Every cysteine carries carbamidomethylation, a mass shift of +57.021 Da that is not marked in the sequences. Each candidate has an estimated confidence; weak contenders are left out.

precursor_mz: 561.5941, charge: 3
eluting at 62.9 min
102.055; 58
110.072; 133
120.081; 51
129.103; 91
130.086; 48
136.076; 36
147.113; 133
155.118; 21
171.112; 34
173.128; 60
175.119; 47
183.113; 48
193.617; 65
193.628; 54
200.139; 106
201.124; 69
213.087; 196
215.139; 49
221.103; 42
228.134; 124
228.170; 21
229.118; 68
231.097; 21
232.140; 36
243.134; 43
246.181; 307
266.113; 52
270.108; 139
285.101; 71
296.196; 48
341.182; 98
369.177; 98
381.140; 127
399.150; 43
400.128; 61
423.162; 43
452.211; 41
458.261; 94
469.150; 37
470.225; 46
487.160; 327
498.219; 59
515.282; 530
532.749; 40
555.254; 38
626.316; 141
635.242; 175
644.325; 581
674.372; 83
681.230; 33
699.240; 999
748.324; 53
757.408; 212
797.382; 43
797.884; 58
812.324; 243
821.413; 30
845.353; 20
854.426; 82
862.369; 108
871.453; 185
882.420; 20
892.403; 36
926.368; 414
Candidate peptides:
* HM[+15.9949]DSPDINIEGPDVK (99%)
Modifications: oxidation on M2 | Theoretical neutral mass: 1681.7618 Da | Bond coverage: 11 of 14 | Neutral mass: 1681.760 Da
Ions assigned:
  102.06 imm(E)
  110.07 imm(H)
  129.10 y1-H2O
  130.09 y1-NH3
  147.11 y1
  200.14 internal IN-CO
  201.12 internal DI-CO
  213.09 internal PD
  215.14 internal IE-CO
  221.10 b2-CH4SO
  228.13 internal IN
  228.17 y2-H2O
  229.12 internal DI
  243.13 internal IE
  246.18 y2
  270.11 internal GPD
  285.10 b2
  369.18 internal GPDV
  399.15 internal EGPD
  400.13 b3
  423.16 b4-CH4SO
  458.26 y4
  469.15 b4-H2O
  487.16 b4
  515.28 y5
  626.32 y6-H2O
  635.24 b6-CH4SO
  644.33 y6
  681.23 b6-H2O
  699.24 b6
  748.32 b7-CH4SO
  757.41 y7
  812.32 b7
  854.43 y8-NH3
  862.37 b8-CH4SO
  871.45 y8
  926.37 b8

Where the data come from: The sample analysed here came from Homo sapiens. Conditions of this sample: material: saliva; clinical group: healthy; fraction: 8. The spectra were recorded with HCD fragmentation.